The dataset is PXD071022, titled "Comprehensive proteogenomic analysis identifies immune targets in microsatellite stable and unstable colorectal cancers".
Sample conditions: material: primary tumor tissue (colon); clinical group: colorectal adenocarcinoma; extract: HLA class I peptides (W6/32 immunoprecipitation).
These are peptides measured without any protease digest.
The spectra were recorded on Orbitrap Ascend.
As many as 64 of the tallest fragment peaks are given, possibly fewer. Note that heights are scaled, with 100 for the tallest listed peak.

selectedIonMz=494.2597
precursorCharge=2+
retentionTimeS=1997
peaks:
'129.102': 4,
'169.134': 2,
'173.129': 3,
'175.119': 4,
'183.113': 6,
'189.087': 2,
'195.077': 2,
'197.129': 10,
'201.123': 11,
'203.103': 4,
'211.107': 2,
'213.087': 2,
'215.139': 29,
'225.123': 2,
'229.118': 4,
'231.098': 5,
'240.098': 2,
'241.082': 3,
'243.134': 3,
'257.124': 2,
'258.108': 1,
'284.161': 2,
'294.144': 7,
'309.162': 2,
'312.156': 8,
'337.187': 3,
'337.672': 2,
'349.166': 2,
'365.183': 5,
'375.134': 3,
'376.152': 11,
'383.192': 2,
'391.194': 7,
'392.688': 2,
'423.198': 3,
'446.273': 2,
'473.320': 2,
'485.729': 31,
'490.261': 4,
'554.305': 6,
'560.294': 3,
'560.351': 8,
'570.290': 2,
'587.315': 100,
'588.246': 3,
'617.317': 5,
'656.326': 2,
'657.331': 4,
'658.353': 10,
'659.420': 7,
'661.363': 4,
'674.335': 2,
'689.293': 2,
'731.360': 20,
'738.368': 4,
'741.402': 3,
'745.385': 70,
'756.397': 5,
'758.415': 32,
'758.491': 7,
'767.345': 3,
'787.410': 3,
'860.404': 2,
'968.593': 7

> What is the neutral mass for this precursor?
A neutral mass of 986.505 Da follows from (m/z − 1.00728) × 2.

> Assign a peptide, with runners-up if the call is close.
EISAPVSER - confident

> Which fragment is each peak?
y(1) at 175.119, y(3) at 391.194, y(4) at 490.261, y(5) at 587.315, y(6) at 658.353, y(7) at 745.385, b(2) at 243.134, y(5)-17 at 570.290, b(2)-18 at 225.123, b(3)-18 at 312.156, b(4)-18 at 383.192, a(2) at 215.139, internal-PV-28 at 169.134, internal-IS-28 at 173.129, internal-IS-18 at 183.113, internal-PV at 197.129, internal-IS at 201.123, internal-PVS at 284.161

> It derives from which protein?
Transmembrane protein 35B (TMEM35B, Q8NCS4), residues 27 to 35.